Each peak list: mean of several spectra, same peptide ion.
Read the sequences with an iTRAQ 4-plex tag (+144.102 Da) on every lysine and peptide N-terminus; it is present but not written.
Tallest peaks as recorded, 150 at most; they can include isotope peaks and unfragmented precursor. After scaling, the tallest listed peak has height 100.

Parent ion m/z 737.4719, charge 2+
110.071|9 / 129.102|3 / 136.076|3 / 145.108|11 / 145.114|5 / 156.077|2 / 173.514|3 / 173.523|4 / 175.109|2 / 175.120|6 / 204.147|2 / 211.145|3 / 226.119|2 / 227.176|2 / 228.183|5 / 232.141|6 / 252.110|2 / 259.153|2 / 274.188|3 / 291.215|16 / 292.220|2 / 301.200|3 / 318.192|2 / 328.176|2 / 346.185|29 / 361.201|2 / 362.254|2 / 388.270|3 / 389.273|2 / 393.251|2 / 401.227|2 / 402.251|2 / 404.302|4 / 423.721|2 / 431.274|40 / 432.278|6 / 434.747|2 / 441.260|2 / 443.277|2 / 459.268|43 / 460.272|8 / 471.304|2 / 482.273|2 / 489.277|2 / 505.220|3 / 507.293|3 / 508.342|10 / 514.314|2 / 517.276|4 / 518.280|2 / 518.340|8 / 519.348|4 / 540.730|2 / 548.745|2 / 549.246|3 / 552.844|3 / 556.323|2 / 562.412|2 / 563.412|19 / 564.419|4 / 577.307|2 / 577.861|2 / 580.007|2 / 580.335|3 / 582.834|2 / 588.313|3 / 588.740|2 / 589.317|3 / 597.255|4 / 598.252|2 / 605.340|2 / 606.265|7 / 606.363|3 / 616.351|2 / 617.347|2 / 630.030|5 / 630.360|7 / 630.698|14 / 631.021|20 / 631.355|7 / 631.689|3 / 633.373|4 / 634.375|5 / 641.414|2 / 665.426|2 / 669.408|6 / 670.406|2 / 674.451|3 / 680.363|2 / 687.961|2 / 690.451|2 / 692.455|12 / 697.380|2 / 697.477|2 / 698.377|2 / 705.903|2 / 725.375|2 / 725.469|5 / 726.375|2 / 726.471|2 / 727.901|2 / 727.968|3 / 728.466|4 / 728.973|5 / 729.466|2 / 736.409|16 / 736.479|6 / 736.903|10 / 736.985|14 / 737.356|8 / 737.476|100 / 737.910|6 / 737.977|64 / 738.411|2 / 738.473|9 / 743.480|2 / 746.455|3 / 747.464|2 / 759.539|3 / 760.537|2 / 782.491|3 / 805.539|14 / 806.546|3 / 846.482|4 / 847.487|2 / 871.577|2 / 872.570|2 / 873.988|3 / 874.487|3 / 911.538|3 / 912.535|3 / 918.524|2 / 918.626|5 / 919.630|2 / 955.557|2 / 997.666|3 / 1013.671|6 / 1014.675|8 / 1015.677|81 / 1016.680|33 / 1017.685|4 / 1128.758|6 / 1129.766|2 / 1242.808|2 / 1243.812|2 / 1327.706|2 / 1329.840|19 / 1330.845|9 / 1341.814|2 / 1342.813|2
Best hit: SNLPIIEKK
Confidence: 0.99
Modified residues: only the fixed ones; Molecular formula: C59[13C]9H120N15[15N]3O17; Calculated monoisotopic mass: 1472.9292 Da; Bond coverage: 8 of 8; Order not shown by the fragments: none
Assignments: 737.476 [precursor 2+]; 1015.677 [y6]; 737.977 [precursor 2+ 13C]; 459.268 [b3]; 431.274 [a3]; 1016.680 [y6 13C]; 346.185 [b2]; 563.412 [y2]; 291.215 [y1]; 805.539 [y4]; 692.455 [y3]; 145.108 [cleaved tag]; 508.342 [y6 2+]; 738.473 [precursor 2+ 13C2]; 460.272 [b3 13C]; 232.141 [b1]; 1128.758 [y7]; 669.408 [b5]; 432.278 [a3 13C]; 725.469 [int. PIIEK]; 728.973 [precursor-H2O 2+ 13C]; 918.626 [y5]; 728.466 [precursor-H2O 2+]; 1017.685 [y6 13C2]; 564.419 [y2 13C]; 674.451 [y3-H2O]; 806.546 [y4 13C]; 274.188 [y1-NH3]; 782.491 [b6]; 211.145 [int. LP]; 911.538 [b7]; 912.535 [b7 13C]; 997.666 [y6-H2O]; 1129.766 [y7 13C]; 318.192 [a2]; 292.220 [y1 13C]; 1243.812 [y8 13C]; 729.466 [precursor-H2O 2+ 13C2]; 1242.808 [y8]; 726.471 [int. PIIEK 13C]; 919.630 [y5 13C]; 556.323 [b4]; 670.406 [b5 13C]; 328.176 [b2-H2O]; 402.251 [int. EK]; 641.414 [a5]; 227.176 [int. II]; 441.260 [b3-H2O]; 204.147 [a1]

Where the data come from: This sample is of Plasmodium falciparum origin. Acquired with HCD fragmentation.